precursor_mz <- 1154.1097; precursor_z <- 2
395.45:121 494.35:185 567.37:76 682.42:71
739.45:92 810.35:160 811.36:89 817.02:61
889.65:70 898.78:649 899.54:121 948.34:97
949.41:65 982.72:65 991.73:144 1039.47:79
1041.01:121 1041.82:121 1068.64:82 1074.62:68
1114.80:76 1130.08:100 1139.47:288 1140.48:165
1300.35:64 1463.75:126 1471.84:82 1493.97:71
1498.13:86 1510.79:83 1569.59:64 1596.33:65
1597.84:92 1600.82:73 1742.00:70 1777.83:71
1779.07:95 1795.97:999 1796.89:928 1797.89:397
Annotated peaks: b4-H2O 395.45 | b5-H2O 494.35 | y5 567.37 | y6 682.42 | y7 739.45 | y8 810.35 | y8 isotope 811.36 | y18-H2O^2 889.65 | y18^2 898.78 | y19^2 948.34 | y20-H2O^2 982.72 | y20^2 991.73 | y21^2 1041.01 | y11 1139.47 | y11 isotope 1140.48 | y15 1510.79 | y16 1597.84 | y18-H2O 1777.83 | y18 1795.97 | y18 isotope 1796.89
Top candidate: LIVSVPTSNSGITDIAGN[Deamidated]AYSVK
Probability correct: 0.95
Other candidates: -
Formula: C101H167N25O36
Mass error: +1.9 ppm
Explained intensity: 70%
Precursor neutral mass: 2306.205 Da
Order not fixed by the main ion series: P6-T7, N9-I12, T13-I15, A19-K23

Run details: The study's record names Bathymodiolus thermophilus and Bathymodiolus azoricus. Sample conditions: material: gill tissue. Proteins were subjected to digestion with trypsin. Fragments were measured at unit resolution, so match them within 0.5 m/z.